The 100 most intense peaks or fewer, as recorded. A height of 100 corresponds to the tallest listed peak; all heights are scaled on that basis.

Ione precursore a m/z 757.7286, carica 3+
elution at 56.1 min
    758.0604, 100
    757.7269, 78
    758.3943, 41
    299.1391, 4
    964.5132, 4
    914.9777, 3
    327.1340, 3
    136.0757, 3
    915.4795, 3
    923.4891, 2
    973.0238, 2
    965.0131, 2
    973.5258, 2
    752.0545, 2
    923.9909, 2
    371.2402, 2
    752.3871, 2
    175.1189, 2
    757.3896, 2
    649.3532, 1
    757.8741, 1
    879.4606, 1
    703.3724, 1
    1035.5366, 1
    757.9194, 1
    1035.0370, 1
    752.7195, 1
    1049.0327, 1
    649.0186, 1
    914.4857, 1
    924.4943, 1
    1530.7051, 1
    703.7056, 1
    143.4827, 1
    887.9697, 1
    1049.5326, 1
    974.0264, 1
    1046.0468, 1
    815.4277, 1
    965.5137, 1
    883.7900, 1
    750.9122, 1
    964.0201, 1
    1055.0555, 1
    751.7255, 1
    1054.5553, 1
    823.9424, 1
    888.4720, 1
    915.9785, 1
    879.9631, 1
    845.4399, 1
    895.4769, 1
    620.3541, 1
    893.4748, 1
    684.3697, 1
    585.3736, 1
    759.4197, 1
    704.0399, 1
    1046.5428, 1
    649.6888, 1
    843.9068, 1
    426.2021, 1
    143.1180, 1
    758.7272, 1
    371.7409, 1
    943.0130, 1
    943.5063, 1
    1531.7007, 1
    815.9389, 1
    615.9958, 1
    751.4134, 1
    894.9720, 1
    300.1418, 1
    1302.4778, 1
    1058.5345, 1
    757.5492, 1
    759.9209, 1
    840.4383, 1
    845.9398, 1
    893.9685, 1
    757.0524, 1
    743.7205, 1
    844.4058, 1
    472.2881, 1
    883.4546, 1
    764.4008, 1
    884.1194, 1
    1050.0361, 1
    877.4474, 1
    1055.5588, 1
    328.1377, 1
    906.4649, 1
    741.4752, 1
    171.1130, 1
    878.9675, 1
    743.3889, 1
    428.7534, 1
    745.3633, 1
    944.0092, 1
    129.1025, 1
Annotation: 175.1189 [y1+], 472.2881 [y4+], 585.3736 [y5+], 741.4752 [y6+], 371.2402 [y6++], 428.7534 [y7++], 759.4197 [y12++], 823.9424 [y13++], 887.9697 [y14++], 923.4891 [y15++], 615.9958 [y15+++], 973.0238 [y16++], 649.0186 [y16+++], 1054.5553 [y17++], 703.3724 [y17+++], 327.1340 [b2+], 426.2021 [b3+], 1530.7051 [b12+], 843.9068 [b13++], 1049.0327 [b17++], 620.3541 [y10-NH3++], 750.9122 [y12-NH3++], 815.4277 [y13-NH3++], 878.9675 [y14-H2O++], 879.4606 [y14-NH3++], 914.4857 [y15-H2O++], 914.9777 [y15-NH3++], 964.0201 [y16-H2O++], 964.5132 [y16-NH3++], 1046.0468 [y17-NH3++], 299.1391 [a2+], 751.7255 [precursor-H2O+++], 752.0545 [precursor-NH3+++], 757.7269 [precursor+++], 143.1180 [internal VA-CO], 171.1130 [internal VA], 136.0757 [imm(Y)], 300.1418 [a2+ isotope], 328.1377 [b2+ isotope], 371.7409 [y6++ isotope], 649.3532 [y16+++ isotope], 649.6888 [y16+++ 2nd isotope], 703.7056 [y17+++ isotope], 704.0399 [y17+++ 2nd isotope], 751.4134 [y12-NH3++ isotope], 752.3871 [precursor-NH3+++ isotope], 752.7195 [precursor-NH3+++ 2nd isotope], 758.0604 [precursor+++ isotope], 758.3943 [precursor+++ 2nd isotope], 758.7272 [precursor+++ 3rd isotope], 759.9209 [y12++ isotope], 844.4058 [b13++ isotope], 879.9631 [y14-NH3++ isotope], 888.4720 [y14++ isotope], 915.4795 [y15-NH3++ isotope], 915.9785 [y15-NH3++ 2nd isotope], 923.9909 [y15++ isotope], 924.4943 [y15++ 2nd isotope], 965.0131 [y16-NH3++ isotope], 965.5137 [y16-NH3++ 2nd isotope], 973.5258 [y16++ isotope], 974.0264 [y16++ 2nd isotope], 1046.5428 [y17-NH3++ isotope], 1049.5326 [b17++ isotope], 1050.0361 [b17++ 2nd isotope], 1055.0555 [y17++ isotope], 1055.5588 [y17++ 2nd isotope], 1531.7007 [b12+ isotope]
Peptide call: YYVAQENFPFRDRIPSLR
Chance of being right: 99%
Chemical formula: C105H155N29O28 | Theoretical neutral mass: 2270.1596 Da | Explained intensity: 94% | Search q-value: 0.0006 | Source protein: Condensin complex subunit 1 (dpy-28, Q9U2M1) | Position in protein: 590-607 | Organism: Caenorhabditis elegans | Neutral mass: 2270.164 Da | Residues whose order the peaks leave open: N7-R11, P15-L17

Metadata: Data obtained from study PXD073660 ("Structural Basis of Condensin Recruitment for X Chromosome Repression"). Sample source (organism): Caenorhabditis elegans. Proteins were cut into peptides with trypsin. The data come from Orbitrap Ascend.